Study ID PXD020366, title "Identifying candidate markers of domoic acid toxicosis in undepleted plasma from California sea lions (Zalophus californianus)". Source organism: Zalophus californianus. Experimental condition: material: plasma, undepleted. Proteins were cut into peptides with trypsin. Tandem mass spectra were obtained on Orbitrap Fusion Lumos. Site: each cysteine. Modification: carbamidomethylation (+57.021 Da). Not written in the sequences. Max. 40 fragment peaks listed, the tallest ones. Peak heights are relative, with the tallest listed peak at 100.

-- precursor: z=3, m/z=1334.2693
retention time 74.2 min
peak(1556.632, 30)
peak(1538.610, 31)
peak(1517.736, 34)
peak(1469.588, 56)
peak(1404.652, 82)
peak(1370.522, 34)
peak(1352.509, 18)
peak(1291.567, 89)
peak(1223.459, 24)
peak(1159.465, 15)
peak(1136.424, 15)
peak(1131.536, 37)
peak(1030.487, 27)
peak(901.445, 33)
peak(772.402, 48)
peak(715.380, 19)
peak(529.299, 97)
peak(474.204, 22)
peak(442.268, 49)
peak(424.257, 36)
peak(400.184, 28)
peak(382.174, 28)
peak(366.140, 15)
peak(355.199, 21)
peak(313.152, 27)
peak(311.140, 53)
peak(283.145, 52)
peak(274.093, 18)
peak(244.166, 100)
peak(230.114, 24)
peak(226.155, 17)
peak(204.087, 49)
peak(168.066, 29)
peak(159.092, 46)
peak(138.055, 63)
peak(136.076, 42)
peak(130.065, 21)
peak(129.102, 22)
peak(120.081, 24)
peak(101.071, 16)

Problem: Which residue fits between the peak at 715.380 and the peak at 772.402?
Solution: The gap amounts to 57.022; the matching residue is glycine (G) at residue mass 57.021.

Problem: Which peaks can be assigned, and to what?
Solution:
ion	m/z
y2	244.166
y5	529.299
y11	1291.567
y12	1404.652
b11	1469.588
b2	311.140
a2	283.145
y4	442.268
y7	772.402
immonium W	159.092
immonium Y	136.076
y10	1131.536
y4-H2O	424.257
y13	1517.736
b10	1370.522
y8	901.445
b12-H2O	1538.610
b12	1556.632
int(SPSQ)	400.184
y9	1030.487
int(PSQ)	313.152
int(TQ)	230.114
immonium F	120.081
b9	1223.459
b3	474.204
y1-H2O	129.102
y6	715.380
b10-H2O	1352.509
y2-H2O	226.155
immonium Q	101.071
b8	1136.424

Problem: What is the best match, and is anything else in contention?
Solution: YFYYSCDHSFVSPSQSLWTQIICTEEGWSPTPK (99%)

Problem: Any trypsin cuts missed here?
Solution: None.

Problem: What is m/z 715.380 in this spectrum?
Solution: The annotation at m/z 715.380 is y6, which stands for the last 6 residues (WSPTPK), charge 1+.